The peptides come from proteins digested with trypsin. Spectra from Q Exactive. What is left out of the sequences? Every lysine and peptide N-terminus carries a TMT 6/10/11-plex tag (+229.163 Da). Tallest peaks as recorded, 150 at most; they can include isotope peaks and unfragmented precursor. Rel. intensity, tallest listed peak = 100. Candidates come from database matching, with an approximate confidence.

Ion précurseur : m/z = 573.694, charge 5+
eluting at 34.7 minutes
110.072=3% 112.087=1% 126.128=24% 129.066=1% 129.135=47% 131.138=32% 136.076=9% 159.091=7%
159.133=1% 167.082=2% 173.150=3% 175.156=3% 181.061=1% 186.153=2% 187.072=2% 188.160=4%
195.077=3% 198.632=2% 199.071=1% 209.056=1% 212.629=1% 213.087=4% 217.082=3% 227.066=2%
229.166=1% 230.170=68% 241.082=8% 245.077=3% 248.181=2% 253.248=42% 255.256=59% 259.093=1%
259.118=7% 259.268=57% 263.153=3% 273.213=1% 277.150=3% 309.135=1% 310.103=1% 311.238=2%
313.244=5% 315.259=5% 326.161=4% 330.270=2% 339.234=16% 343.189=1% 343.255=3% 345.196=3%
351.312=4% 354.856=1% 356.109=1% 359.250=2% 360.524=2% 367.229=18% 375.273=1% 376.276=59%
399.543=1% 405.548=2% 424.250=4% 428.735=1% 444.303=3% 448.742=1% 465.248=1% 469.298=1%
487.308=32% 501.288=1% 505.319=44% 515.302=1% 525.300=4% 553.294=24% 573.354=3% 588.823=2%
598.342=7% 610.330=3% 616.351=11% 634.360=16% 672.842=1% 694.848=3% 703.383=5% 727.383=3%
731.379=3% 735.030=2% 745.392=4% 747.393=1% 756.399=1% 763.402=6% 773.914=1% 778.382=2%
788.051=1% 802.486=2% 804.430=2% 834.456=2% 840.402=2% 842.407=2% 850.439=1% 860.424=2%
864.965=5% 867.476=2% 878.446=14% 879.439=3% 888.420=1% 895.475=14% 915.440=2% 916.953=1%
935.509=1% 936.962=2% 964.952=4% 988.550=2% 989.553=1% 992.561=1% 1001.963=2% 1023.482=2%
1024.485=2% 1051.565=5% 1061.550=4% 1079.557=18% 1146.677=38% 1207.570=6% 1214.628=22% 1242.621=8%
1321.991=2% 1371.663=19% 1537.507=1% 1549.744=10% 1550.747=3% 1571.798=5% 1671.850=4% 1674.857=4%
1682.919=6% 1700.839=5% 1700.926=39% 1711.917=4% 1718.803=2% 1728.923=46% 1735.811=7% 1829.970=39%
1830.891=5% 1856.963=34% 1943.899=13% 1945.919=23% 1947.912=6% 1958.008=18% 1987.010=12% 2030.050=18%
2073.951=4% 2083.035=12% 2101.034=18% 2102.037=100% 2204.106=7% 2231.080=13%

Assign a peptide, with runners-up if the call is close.
HGEWRPSYEKEEDEEEK [almost certain]

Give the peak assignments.
376.28,y1
505.32,y2
634.36,y3
763.40,y4
747.39,y8++
936.96,y11++
367.23,b1
424.25,b2
212.63,b2++
553.29,b3
277.15,b3++
895.48,b5
1079.56,b7
360.52,b7+++
1242.62,b8
1371.66,b9
1728.92,b10
864.97,b10++
1987.01,b12
2102.04,b13
2231.08,b14
359.25,y1-NH3
487.31,y2-H2O
616.35,y3-H2O
745.39,y4-H2O
860.42,y5-H2O
1061.55,b7-H2O
339.23,a1
525.30,a3
867.48,a5
1051.57,a7
1214.63,a8
1700.93,a10
187.07,internal GE
217.08,internal ED-CO
227.07,internal ED-H2O
241.08,internal EE-H2O
245.08,internal ED
259.09,internal EE
343.19,internal WR
731.38,internal KEED
834.46,internal PSYEK
110.07,imm(H)
112.09,imm(R-NH3)
136.08,imm(Y)
159.09,imm(W)
230.17,tag ion
126.13,reporter ion
129.14,reporter ion
131.14,reporter ion

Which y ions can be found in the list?
y1, y2, y3, y4, y8 and y11.

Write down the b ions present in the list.
b1, b2, b3, b5, b7, b8, b9, b10, b12, b13 and b14.

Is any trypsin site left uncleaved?
After K10; 1 in total.

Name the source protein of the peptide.
Cupin type-1 domain-containing protein (KIW84_065582, A0A9D5ACP5, Pisum sativum), residues 60 to 76 (shared; other genes: 1).